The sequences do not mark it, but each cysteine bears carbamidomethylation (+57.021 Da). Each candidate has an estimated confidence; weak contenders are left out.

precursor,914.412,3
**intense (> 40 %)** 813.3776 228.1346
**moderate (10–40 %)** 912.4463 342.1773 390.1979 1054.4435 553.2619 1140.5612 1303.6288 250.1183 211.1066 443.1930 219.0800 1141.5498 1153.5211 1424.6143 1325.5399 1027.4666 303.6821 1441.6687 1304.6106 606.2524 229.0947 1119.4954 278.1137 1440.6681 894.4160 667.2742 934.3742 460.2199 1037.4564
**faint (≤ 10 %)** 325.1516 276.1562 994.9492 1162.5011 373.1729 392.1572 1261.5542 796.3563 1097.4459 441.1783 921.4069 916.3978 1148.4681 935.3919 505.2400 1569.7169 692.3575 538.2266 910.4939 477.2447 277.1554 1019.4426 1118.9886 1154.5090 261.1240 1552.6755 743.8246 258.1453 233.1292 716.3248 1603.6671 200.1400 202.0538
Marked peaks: 276.16 y2 +EK; 390.20 y3 +N; 553.26 y4 +Y; 716.32 y5 +Y; 813.38 y6 +P; 912.45 y7 +V; 1027.47 y8 +D; 1140.56 y9 +L; 1303.63 y10 +Y; 1440.67 y11 +H; 1569.72 y12 +E; 916.40 y14++ +MM; 1037.46 y16++ +LE; 1118.99 y17++ +Y; 228.13 b2 +LN; 342.18 b3 +N; 505.24 b4 +Y; 258.15 y2-H2O; 373.17 y3-NH3; 796.36 y6-NH3; 1552.68 y12-NH3; 211.11 b2-NH3; 325.15 b3-NH3; 1154.51 b9-H2O; 200.14 a2; 477.24 a4; 229.09 internal NN; 233.13 internal PY-CO; 250.12 internal NY-CO; 261.12 internal PY; 277.16 internal YL; 278.11 internal NY; 392.16 internal NNY; 441.18 internal NYY; 538.23 internal PYYN; 667.27 internal PYYNE; 1119.50 y17++ isotope; 1441.67 y11 isotope
Proposed sequence: LNNYYLEMMEHYLDVPYYNEK [0.99]
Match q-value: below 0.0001 | Protein match: Alpha/beta hydrolase (IGS65_001765, A0AAX1K398) | Organism: Streptococcus mutans | Observed mass: 2740.214 Da

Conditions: The origin of the sample is Streptococcus mutans serotype C. The protease here was trypsin. MS used: Q Exactive HF.